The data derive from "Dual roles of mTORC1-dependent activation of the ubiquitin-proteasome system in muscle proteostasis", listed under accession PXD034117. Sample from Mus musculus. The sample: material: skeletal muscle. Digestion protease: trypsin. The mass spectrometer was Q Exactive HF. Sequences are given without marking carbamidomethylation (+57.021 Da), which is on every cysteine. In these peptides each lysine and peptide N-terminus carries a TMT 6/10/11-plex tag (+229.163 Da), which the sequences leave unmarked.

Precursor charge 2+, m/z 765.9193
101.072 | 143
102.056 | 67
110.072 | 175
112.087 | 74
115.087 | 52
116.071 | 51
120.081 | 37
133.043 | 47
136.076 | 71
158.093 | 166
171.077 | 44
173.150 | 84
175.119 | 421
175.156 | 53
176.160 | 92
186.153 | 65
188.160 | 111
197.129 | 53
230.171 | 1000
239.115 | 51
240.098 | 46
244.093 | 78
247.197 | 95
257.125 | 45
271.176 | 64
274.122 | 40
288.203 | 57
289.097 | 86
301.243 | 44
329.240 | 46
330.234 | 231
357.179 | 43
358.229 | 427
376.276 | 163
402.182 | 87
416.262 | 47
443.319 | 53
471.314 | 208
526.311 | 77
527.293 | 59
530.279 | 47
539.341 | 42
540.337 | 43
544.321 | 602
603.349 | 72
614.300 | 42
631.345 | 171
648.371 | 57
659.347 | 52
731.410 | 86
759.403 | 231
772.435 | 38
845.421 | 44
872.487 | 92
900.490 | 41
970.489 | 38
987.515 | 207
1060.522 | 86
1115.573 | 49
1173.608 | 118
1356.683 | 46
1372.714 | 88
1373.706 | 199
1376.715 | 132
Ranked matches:
  QLCQLDQQLR: secure
Modifications: only the fixed ones | Formula: C61[13C]4H112N19[15N]O20S | Theoretical neutral mass: 1529.8187 Da | Mass error: +3.5 ppm | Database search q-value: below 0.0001 | Protein: Dual specificity protein phosphatase 13A (Dusp13a, Q6B8I0) | Location: 174-183 | Protein's organism: Mus musculus | Residues whose order the peaks leave open: none
Annotated peaks: 175.119 is y1, 288.203 is y2, 416.262 is y3, 544.321 is y4, 659.347 is y5, 772.435 is y6, 900.490 is y7, 1060.522 is y8, 1173.608 is y9, 358.229 is b1, 471.314 is b2, 631.345 is b3, 759.403 is b4, 872.487 is b5, 987.515 is b6, 1115.573 is b7, 158.093 is y1-NH3, 271.176 is y2-NH3, 526.311 is y4-H2O, 527.293 is y4-NH3, 970.489 is b6-NH3, 330.234 is a1, 443.319 is a2, 603.349 is a3, 731.410 is a4, 244.093 is int. DQ, 257.125 is int. QQ, 274.122 is int. LC, 289.097 is int. CQ, 357.179 is int. QLD, 402.182 is int. LCQ, 101.072 is Imm-Q, 112.087 is Imm-R-NH3, 133.043 is Imm-C(cam), 230.171 is tag ion